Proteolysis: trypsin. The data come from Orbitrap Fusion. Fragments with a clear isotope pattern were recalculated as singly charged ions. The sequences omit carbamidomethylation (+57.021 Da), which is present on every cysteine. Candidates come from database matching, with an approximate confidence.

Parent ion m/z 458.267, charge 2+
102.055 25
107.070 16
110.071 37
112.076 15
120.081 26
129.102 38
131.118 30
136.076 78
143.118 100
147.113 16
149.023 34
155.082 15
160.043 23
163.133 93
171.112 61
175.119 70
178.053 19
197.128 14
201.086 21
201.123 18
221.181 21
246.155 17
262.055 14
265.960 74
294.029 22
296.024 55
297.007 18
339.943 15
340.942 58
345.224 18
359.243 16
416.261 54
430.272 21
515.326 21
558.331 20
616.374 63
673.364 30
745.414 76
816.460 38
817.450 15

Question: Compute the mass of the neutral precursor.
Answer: Neutral mass: 914.519 Da; formula: (m/z − 1.00728) × 2.

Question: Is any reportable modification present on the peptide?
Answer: No, none.

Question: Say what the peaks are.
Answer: 175.12 (y1 +R), 345.22 (y3 +GL), 416.26 (y4 +A), 515.33 (y5 +V), 616.37 (y6 +T), 745.41 (y7 +E), 816.46 (y8 +A), 171.11 (b2 +VA), 143.12 (a2), 102.06 (imm(E))

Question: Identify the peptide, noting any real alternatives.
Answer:
1. VAETVAGLR, probability 99%

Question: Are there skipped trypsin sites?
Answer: None.

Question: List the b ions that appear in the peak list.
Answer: b2.

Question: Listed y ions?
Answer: y1, y3, y4, y5, y6, y7 and y8.

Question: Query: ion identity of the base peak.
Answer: You are looking at a2 at m/z 143.118, which corresponds to the first 2 residues (VA), charge 1+, minus CO.